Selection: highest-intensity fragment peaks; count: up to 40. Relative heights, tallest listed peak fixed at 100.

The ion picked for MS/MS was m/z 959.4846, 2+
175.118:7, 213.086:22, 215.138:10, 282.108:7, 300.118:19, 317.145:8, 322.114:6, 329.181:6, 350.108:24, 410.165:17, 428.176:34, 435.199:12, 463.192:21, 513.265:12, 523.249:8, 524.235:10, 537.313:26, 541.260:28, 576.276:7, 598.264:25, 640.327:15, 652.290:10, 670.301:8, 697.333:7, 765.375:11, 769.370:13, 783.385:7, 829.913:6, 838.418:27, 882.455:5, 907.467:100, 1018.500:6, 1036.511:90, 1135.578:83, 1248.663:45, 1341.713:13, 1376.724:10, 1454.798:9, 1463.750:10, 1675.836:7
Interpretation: ELPDSQLVQ[Deamidated]PLVYMER (99%)
Modified residues: deamidation on Q9
Cleavages seen: 11 of 15
Source protein: Carbohydrate sulfotransferase 10 (CHST10, O43529)
Location: 69-84
Neutral mass: 1916.955 Da
Order not shown by the fragments: E1-L2, P3-D4, P10-L11, M14-E15
Assignments:
- 175.118: y1+
- 435.199: y3+
- 598.264: y4+
- 697.333: y5+
- 907.467: y7+
- 1036.511: y8+
- 1135.578: y9+
- 1248.663: y10+
- 1376.724: y11+
- 1463.750: y12+
- 1675.836: y14+
- 838.418: y14++
- 670.301: b6+
- 783.385: b7+
- 882.455: b8+
- 1018.500: y8-H2O+
- 829.913: y14-NH3++
- 524.235: b5-H2O+
- 652.290: b6-H2O+
- 765.375: b7-H2O+
- 215.138: a2+
- 213.086: int(PD)
- 282.108: int(PDS-H2O)
- 300.118: int(PDS)
- 329.181: int(SQL)
- 428.176: int(PDSQ)
- 541.260: int(PDSQL)
- 640.327: int(PDSQLV)

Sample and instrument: Derived from Homo sapiens. Digestion enzyme: trypsin. Fragmented using HCD.